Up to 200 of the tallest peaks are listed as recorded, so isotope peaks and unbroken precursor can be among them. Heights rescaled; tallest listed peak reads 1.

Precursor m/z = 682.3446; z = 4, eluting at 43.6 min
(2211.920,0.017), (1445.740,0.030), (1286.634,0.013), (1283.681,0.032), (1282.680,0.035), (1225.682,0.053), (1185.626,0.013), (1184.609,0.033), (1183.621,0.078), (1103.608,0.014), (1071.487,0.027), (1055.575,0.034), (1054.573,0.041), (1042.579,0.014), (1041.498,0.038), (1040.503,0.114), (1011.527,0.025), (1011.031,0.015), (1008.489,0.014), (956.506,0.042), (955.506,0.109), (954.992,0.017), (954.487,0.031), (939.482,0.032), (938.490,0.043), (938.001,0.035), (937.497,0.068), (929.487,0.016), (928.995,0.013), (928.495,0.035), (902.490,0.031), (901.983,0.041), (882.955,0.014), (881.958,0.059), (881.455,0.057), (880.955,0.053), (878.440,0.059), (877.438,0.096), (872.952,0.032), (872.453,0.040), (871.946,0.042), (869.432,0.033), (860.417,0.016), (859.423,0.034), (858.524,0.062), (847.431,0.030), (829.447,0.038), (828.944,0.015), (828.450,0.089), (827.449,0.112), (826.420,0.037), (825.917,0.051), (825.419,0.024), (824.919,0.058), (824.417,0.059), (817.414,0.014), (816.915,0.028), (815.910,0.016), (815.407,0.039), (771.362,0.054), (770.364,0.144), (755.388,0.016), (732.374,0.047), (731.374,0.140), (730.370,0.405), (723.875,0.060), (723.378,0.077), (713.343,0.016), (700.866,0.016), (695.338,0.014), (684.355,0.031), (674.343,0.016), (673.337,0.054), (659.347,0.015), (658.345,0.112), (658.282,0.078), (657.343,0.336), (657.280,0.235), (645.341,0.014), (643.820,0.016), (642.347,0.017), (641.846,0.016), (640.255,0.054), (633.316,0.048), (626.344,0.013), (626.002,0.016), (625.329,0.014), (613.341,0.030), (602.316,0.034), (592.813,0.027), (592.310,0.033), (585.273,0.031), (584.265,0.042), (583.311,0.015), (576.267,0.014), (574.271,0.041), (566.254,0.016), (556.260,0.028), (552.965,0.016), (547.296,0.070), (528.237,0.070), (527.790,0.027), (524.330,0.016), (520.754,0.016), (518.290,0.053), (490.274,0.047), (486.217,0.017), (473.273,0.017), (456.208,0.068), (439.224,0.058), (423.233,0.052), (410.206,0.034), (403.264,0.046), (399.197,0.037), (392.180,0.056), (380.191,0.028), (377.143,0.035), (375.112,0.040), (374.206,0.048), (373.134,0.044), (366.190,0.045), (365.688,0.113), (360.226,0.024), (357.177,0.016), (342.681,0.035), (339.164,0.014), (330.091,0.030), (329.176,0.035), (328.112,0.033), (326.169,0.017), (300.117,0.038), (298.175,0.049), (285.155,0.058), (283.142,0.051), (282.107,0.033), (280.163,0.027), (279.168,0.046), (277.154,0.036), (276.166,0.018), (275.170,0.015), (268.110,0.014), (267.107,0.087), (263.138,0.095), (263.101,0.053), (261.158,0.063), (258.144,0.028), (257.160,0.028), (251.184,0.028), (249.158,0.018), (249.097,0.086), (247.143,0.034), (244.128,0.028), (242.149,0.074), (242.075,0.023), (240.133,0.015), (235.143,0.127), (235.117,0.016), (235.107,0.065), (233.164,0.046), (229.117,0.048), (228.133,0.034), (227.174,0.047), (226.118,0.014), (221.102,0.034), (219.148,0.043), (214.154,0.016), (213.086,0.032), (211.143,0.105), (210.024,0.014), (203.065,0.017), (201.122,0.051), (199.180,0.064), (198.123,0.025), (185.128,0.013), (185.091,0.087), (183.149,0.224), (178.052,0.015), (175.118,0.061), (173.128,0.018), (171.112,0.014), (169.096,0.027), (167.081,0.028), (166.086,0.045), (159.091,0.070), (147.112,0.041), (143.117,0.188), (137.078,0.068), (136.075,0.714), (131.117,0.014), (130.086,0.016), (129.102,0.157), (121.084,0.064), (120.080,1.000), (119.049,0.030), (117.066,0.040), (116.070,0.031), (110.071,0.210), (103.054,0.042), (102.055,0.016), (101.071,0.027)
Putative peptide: [Carbamidomethyl]-INNEEIVSDPIYVEVQGLPHFTR
Estimated confidence: leaning
Measured neutral mass: 2725.349 Da
Explained peaks: 101.07 imm. Q, 102.06 imm. E, 110.07 imm. H, 120.08 imm. F, 121.08 imm. F 13C, 136.08 imm. Y, 137.08 imm. Y 13C, 143.12 a1, 171.11 b1, 175.12 y1, 183.15 int PI-28, 185.09 int DP-28, 201.12 int VE-28, 203.07 int SD, 211.14 int PI, 213.09 int DP, 228.13 int VQ, 229.12 int VE, 235.12 int PH, 235.14 int YV-28, 249.16 int IY-28, 257.16 a2, 263.14 int YV, 276.17 y2, 277.15 int IY, 282.11 int SDP-18, 285.16 b2, 300.12 int SDP, 326.17 int DPI, 329.18 y5(2+), 339.16 int EVQ-18, 357.18 int EVQ, 373.13 int NEE, 374.21 int PIY, 392.18 int YVE, 399.20 b3, 423.23 y3, 473.27 int PIYV, 486.22 int NEEI, 527.79 y9(2+), 528.24 b4, 583.31 y10-18(2+), 592.31 y10(2+), 592.81 y10(2+) 13C, 602.32 int PIYVE, 640.26 b5-17, 641.85 y11(2+), 642.35 y11(2+) 13C, 657.28 b5, 657.34 y5, 658.28 b5 13C, 658.35 y5 13C, 659.35 y5 13C2, 723.38 y12(2+), 723.88 y12(2+) 13C, 770.36 b6, 771.36 b6 13C, 827.45 y7, 828.45 y7 13C, 829.45 y7 13C2, 869.43 b7, 877.44 y15-17(2+), 937.50 y8-18, 955.51 y8, 956.51 y8 13C, 1054.57 y9, 1055.58 y9 13C, 1071.49 b9, 1183.62 y10, 1282.68 y11, 1283.68 y11 13C, 1445.74 y12

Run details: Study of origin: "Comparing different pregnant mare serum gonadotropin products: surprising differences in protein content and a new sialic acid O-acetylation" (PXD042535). Sample origin: Equus caballus. Sample conditions: material: pregnant mare serum gonadotropin product; product: company A. The peptides come from proteins digested with trypsin. Instrument = Q Exactive.